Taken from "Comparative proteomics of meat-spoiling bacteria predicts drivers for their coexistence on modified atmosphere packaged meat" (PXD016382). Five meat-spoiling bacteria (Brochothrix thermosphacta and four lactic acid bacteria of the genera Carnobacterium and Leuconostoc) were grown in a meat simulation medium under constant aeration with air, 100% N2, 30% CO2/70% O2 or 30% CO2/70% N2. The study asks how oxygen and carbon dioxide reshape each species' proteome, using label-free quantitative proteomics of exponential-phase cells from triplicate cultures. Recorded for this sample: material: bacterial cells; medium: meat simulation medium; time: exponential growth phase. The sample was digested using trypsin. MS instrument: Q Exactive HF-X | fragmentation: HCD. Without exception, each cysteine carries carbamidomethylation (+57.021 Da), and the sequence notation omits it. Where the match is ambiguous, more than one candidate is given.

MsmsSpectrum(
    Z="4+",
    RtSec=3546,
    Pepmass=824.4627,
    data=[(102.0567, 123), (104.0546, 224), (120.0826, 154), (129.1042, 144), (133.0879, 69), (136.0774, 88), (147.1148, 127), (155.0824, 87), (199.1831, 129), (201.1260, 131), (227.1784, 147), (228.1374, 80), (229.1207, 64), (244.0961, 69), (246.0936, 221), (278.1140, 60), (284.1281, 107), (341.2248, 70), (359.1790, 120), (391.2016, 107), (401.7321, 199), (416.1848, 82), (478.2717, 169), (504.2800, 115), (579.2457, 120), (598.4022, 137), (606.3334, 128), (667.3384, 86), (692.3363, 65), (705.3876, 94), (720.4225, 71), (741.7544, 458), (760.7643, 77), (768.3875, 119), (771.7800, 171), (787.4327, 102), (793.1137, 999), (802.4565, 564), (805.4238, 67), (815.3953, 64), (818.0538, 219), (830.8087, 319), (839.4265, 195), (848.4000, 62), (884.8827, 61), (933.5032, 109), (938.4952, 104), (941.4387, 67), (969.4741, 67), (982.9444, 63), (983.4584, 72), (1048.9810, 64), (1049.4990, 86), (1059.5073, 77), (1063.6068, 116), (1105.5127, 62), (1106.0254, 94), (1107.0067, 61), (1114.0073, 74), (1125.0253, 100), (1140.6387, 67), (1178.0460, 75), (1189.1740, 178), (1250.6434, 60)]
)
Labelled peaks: y1 +K at 147.1148, y5 at 598.4022, y18++ at 1063.6068, y19+++ +P at 741.7544, y20++ +G at 1140.6387, y20+++ at 760.7643, y21++ +P at 1189.1740, y21+++ at 793.1137, y22+++ +L at 830.8087, b4 at 416.1848, b5 +Y at 579.2457, b6 +L at 692.3363, b7 +L at 805.4238, y1-H2O at 129.1042, b3-H2O at 284.1281, int NYL at 391.2016, imm. E at 102.0567, imm. M at 104.0546, imm. F at 120.0826, imm. Y at 136.0774
Putative IDs:
1. DSVNYLLLPGPPNELKPM(ox)FLNEAKPLLQK, highly likely
Mods: oxidation on M18 | Chemical formula: C152H244N36O43S | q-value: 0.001 | From protein: Putative competence-damage inducible protein (cinA, A0A7Z8G3Z2) | Position in protein: 142-170 | Protein's organism: Carnobacterium divergens | Neutral mass: 3293.822 Da
Likely also present: DIDFLFEHQHQWGDLTNEEVATYVEEK [z=4] - b2 at 229.1207, y5 at 667.3384, y6 at 768.3875, y7 at 839.4265, y8 at 938.4952